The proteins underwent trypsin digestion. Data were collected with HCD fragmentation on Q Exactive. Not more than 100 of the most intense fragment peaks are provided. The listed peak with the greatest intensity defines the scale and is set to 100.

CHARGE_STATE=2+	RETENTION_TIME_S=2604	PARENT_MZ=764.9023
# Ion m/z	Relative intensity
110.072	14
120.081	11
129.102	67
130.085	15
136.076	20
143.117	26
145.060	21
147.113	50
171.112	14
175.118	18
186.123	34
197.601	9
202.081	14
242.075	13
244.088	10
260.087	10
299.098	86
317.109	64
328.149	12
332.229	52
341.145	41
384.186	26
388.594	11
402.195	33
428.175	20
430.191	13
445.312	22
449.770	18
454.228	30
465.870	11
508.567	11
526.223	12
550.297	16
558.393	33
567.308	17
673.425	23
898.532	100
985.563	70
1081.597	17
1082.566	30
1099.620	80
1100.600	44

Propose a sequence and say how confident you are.
N(deam)GSGINSPQDLIGKK - 0.99

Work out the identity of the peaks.
129.102: y1-H2O, 130.085: y1-NH3, 143.117: int(GI-CO), 145.060: a2, 147.113: y1, 171.112: int(GI), 186.123: int(GK), 202.081: int(NS), 242.075: b3-H2O, 260.087: b3, 299.098: b4-H2O, 317.109: b4, 332.229: y3, 341.145: int(PQD), 402.195: a5, 428.175: int(SPQD), 430.191: b5, 445.312: y4, 449.770: y8²⁺, 454.228: int(PQDL), 526.223: b6-H2O, 558.393: y5, 567.308: int(PQDLI), 673.425: y6, 898.532: y8, 985.563: y9, 1081.597: y10-H2O, 1082.566: y10-NH3, 1099.620: y10